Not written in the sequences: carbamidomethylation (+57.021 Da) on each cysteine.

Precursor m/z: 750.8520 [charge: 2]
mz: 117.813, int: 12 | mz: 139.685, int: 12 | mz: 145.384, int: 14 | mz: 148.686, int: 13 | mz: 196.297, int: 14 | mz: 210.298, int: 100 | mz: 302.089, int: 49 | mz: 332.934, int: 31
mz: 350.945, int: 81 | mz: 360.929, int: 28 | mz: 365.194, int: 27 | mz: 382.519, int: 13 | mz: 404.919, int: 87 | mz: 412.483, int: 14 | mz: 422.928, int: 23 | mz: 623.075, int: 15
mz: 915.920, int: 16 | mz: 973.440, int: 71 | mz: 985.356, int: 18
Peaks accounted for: y9 = 973.440; b3 = 365.194
Peptide call: LNHYPAAEEEAEK (uncertain)
Precursor neutral mass: 1499.689 Da

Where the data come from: Organism: Arabidopsis thaliana. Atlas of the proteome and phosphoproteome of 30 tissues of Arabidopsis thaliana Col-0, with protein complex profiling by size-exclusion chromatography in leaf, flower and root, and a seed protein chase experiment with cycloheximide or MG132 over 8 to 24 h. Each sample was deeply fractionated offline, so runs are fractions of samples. Experimental condition: strain: Columbia-0; genotype: wild type. enzyme=trypsin. Precursors were fragmented using HCD; instrument: Q Exactive HF.